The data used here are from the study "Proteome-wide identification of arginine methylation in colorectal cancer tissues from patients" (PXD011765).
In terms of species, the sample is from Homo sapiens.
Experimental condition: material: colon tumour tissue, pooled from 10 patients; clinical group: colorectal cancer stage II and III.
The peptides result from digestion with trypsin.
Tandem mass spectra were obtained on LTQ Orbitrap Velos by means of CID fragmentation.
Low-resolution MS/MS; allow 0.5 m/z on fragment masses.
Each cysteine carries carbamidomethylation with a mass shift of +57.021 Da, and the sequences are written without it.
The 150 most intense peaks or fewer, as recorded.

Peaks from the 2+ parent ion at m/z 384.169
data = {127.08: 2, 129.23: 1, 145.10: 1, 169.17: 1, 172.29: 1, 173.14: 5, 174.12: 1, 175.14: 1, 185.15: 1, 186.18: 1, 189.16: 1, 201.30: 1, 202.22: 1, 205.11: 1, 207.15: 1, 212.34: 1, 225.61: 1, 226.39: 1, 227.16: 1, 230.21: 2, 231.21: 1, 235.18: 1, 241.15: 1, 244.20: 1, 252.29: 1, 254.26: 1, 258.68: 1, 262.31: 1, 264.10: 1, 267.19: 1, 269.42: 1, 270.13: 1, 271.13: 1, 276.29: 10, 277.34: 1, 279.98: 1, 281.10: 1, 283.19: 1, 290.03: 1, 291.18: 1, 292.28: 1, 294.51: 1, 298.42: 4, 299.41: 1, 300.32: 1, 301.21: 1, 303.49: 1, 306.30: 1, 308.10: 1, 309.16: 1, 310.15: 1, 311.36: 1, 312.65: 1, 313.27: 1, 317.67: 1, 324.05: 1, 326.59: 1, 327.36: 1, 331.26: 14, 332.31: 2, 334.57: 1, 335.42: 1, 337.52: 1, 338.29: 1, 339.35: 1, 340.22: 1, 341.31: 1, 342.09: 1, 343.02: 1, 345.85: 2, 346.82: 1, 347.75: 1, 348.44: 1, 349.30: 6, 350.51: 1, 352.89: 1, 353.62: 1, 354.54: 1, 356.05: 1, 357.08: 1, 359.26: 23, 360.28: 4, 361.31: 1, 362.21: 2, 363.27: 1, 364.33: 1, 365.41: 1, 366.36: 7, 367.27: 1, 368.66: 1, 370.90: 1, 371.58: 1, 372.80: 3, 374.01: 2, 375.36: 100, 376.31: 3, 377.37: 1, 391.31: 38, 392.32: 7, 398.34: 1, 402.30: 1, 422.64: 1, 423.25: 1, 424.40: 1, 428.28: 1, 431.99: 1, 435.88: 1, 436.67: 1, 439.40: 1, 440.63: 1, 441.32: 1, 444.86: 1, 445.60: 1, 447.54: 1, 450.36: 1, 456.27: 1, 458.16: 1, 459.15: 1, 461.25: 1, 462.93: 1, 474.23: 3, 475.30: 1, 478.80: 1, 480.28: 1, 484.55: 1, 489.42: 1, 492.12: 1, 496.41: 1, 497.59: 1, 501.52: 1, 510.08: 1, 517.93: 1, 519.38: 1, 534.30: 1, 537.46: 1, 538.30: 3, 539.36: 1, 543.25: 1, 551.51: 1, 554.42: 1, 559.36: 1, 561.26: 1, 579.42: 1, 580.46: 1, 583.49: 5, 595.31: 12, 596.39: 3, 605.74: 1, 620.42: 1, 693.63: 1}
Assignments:
  276.29 y2
  391.31 y3
  538.30 y4
  595.31 y5
  298.42 y5 2+
  173.14 b2
  359.26 b4-H2O
  474.23 b5-H2O
  349.30 a4
  375.36 prec-H2O 2+
  360.28 b4-H2O isotope
  392.32 y3 isotope
  475.30 b5-H2O isotope
  539.36 y4 isotope
  596.39 y5 isotope
Call: GDGFDSR(+14.02) (secure, 98%)
Modifications: methylation on R7 | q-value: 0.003 | Protein match: SERPINE1 mRNA-binding protein 1 (SERBP1, Q8NC51) | Species: Homo sapiens